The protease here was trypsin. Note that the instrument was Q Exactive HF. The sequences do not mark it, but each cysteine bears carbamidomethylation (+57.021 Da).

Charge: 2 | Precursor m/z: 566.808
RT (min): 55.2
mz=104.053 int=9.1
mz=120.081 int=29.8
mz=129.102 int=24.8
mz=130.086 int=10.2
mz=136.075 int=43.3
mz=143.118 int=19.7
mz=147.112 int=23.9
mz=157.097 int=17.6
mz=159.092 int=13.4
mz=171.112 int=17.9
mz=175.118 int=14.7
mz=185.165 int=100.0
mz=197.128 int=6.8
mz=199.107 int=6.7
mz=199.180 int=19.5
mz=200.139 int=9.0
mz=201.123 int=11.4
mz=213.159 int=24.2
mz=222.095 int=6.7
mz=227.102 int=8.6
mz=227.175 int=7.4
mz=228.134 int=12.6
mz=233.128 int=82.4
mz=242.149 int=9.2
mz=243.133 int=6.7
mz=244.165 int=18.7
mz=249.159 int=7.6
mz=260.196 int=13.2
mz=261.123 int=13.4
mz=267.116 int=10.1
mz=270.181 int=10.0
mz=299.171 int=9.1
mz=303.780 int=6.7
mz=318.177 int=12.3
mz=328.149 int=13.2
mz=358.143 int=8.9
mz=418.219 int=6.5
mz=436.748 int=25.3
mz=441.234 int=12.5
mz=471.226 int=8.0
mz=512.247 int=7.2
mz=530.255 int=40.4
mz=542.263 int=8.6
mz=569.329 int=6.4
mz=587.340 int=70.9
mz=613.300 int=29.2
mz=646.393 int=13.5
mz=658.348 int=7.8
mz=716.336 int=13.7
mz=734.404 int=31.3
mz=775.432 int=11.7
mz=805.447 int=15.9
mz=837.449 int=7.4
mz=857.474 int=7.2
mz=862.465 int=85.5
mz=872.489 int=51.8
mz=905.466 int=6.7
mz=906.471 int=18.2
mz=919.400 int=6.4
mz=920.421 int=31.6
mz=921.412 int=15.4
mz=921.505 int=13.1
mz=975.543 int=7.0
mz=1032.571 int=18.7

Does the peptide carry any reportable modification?
Nope.

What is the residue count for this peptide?
Number of residues: 10.

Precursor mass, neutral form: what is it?
1131.601 Da [(m/z − 1.00728) × 2].

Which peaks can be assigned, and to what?
147.112 = y1 | 260.196 = y2 | 646.393 = y6 | 775.432 = y7 | 872.489 = y8 | 436.748 = y8++ | 261.123 = b2 | 129.102 = y1-H2O | 130.086 = y1-NH3 | 233.128 = a2 | 358.143 = internal-PEM | 471.226 = internal-PEML | 542.263 = internal-PEMLA | 613.300 = internal-PEMLAA | 104.053 = M immonium | 136.075 = Y immonium

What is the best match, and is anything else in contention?
1. PYPEMLAAIK (prob. 99%)

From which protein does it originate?
Acyl-CoA dehydrogenase family member 10-like (LOC116292790, A0A6P8HTJ2, Actinia tenebrosa), residues 126 to 135; the same sequence is also encoded elsewhere (other genes: 1).

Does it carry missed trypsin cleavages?
No missed cleavages.

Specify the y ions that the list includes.
y1, y2, y6, y7 and y8.

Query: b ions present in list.
b2.